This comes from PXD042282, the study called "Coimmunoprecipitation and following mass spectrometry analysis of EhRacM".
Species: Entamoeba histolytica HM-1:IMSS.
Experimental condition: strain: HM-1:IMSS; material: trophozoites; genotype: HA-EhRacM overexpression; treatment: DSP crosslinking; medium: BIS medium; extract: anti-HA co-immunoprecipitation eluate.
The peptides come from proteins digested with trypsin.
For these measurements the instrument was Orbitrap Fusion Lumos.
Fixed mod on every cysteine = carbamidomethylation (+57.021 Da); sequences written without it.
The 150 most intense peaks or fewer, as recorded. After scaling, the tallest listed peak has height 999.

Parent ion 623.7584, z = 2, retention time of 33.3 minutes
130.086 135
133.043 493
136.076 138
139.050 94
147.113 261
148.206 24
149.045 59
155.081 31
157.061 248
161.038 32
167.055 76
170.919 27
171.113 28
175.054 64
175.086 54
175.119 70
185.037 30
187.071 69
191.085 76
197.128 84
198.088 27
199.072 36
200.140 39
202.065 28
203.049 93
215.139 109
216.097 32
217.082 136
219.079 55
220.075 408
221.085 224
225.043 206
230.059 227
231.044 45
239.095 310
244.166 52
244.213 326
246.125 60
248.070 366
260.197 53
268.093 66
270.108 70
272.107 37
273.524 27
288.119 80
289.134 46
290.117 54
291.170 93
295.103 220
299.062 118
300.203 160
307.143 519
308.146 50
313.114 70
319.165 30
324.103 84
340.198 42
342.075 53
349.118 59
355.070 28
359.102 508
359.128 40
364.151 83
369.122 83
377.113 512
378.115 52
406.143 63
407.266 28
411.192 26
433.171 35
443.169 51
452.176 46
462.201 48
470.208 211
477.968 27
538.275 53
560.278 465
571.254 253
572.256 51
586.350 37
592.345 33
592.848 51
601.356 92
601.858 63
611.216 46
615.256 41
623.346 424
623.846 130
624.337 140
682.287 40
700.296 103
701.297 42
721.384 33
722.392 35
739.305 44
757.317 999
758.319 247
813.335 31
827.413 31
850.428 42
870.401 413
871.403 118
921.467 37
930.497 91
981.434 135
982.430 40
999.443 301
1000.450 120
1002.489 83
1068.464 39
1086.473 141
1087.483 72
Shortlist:
1. CSEIGETYCK: 0.99
Modifications: only the fixed ones | Precursor mass error: +1.3 ppm | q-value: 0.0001 | Neutral mass: 1245.502 Da | Order not fixed by the main ion series: none
Explained peaks:
mz,ion
147.11,y1
307.14,y2
470.21,y3
571.25,y4
700.30,y5
757.32,y6
870.40,y7
999.44,y8
1086.47,y9
248.07,b2
377.11,b3
130.09,y1-NH3
289.13,y2-H2O
290.12,y2-NH3
682.29,y5-H2O
739.31,y6-H2O
981.43,y8-H2O
1068.46,y9-H2O
230.06,b2-H2O
359.10,b3-H2O
133.04,a1
220.08,a2
349.12,a3
171.11,int(IG)
187.07,int(GE)
199.07,int(SE-H2O)
217.08,int(SE)
270.11,int(GET-H2O)
288.12,int(GET)
324.10,int(YC)
136.08,imm. Y
308.15,y2+i
378.12,b3+i
572.26,y4+i
701.30,y5+i
758.32,y6+i
871.40,y7+i
982.43,y8-H2O+i
1000.45,y8+i
1087.48,y9+i